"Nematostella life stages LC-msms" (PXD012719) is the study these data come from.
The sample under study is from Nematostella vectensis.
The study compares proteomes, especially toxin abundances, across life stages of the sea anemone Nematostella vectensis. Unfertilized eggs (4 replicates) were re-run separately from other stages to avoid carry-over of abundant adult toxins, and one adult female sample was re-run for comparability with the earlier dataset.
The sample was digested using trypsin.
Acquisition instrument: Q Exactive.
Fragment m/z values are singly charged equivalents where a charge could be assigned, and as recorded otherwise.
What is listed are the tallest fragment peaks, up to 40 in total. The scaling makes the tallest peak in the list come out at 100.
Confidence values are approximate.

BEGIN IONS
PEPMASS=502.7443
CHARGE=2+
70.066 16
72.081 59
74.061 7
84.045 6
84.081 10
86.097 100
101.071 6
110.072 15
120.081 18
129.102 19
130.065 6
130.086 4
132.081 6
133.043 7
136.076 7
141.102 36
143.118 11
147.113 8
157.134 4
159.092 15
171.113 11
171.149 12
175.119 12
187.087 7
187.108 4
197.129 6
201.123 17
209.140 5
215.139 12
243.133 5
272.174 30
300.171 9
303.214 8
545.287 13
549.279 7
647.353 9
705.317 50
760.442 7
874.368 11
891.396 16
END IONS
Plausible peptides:
1. IWC(+57.02)C(+57.02)LPR, secure, 99%
PTMs: carbamidomethylation on C3 and carbamidomethylation on C4
Elemental formula: C44H69N13O10S2
Monoisotopic mass: 1003.4732 Da
Error: +0.9 ppm
Intensity explained: 46%
Cleavages seen: 5 of 6
Protein: Calpain-6 (NEMVEDRAFT_v1g191580, A7SN59)
Protein's organism: Nematostella vectensis
Precursor neutral mass: 1003.474 Da
Ion assignments:
P immonium: 70.066
L/I immonium: 86.097
C(cam) immonium: 133.043
W immonium: 159.092
y1+: 175.119
y2+: 272.174
b2+: 300.171
y4+: 545.287
y5+: 705.317
y6-NH3+: 874.368
y6+: 891.396